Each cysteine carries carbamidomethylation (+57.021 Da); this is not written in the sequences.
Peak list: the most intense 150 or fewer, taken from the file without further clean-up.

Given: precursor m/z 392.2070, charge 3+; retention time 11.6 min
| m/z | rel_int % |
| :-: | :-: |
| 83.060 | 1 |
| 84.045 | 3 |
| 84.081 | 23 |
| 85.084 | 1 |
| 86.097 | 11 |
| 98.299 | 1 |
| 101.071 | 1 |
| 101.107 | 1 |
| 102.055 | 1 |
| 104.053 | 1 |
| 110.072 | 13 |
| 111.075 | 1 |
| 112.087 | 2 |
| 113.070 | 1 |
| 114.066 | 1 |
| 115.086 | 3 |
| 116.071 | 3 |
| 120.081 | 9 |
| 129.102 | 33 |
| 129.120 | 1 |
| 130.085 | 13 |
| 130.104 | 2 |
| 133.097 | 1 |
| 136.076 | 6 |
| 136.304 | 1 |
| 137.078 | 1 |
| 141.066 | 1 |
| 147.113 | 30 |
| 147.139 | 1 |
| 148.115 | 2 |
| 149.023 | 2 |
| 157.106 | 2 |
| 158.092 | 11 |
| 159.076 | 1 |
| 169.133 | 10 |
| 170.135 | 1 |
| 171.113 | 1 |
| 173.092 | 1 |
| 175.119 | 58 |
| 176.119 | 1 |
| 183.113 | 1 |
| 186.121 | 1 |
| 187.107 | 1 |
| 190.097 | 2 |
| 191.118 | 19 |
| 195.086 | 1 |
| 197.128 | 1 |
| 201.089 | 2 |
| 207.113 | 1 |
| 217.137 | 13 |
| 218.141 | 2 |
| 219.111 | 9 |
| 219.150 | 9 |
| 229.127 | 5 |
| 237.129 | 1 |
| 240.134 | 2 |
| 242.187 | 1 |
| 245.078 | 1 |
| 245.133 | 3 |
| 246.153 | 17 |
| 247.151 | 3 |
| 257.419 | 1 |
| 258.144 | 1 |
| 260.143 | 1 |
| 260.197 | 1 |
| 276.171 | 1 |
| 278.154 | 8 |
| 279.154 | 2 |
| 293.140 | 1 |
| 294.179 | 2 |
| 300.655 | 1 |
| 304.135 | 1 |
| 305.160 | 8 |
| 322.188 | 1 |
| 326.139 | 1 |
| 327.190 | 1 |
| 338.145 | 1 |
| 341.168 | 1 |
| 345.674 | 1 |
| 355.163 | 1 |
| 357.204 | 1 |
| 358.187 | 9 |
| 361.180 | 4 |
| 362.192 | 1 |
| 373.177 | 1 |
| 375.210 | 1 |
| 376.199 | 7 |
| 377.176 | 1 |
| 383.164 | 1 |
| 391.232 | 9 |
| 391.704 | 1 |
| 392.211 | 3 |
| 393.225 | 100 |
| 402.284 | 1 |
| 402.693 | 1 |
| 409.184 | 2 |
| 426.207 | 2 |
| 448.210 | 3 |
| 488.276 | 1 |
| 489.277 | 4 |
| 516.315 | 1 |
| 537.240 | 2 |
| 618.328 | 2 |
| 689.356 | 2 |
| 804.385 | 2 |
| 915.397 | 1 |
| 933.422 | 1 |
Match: LKEDAEKDAR (secure, 99%)
Modified residues: none; Formula: C48H83N15O19; Calculated mass: 1173.5990 Da; Matched intensity: 28%; Cleavages seen: 8 of 9; Source protein: Guanine nucleotide-binding protein G(t) subunit alpha-1 (Gnat1, P20612); Position in protein: 19-28; Residues whose order the peaks leave open: L1-K2
Identified fragments: [(175.119, "y1"), (84.081, "imm(K-NH3)"), (246.153, "y2"), (86.097, "imm(L/I)"), (158.092, "y1-NH3"), (229.127, "y2-NH3"), (361.180, "y3"), (489.277, "y4"), (84.045, "imm(E-H2O)"), (112.087, "imm(R-NH3)"), (618.328, "y5"), (804.385, "y7"), (157.106, "y1-H2O"), (689.356, "y6"), (101.107, "imm(K)"), (933.422, "y8"), (300.655, "y5-H2O++"), (102.055, "imm(E)"), (85.084, "imm(K-NH3) M+1"), (242.187, "b2"), (186.121, "b3++"), (915.397, "y8-H2O"), (402.693, "y7++")]

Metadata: The sample was taken from Mus musculus. Sample details: strain: C57BL/6J; material: retina; extract: global proteome (no glycan enrichment). For digestion, trypsin was used. Acquisition details: instrument LTQ Orbitrap Velos, fragmentation HCD.